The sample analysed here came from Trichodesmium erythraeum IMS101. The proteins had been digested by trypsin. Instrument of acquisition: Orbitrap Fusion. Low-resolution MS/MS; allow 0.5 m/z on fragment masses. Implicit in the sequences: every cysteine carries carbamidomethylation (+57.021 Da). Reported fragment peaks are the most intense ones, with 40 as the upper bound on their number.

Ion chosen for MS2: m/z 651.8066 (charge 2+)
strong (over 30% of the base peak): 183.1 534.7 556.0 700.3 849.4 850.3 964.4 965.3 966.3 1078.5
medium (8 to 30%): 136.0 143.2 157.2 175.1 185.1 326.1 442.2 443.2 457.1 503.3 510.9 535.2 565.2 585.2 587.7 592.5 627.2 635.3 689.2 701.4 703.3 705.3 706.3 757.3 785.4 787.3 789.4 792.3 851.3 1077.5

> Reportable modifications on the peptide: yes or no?
No, there is none to report.

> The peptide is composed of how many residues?
The peptide has 13 residues.

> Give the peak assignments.
ion	m/z
y1 +R	175.1
y6	705.3
y7 +S	792.3
y8 +G	849.4
y9 +D	964.4
y10 +I	1077.5
y11(2+) +P	587.7
y1-H2O	157.2
y9+i	965.3

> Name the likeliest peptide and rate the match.
#1 GAPIDGSAWESGR | 0.99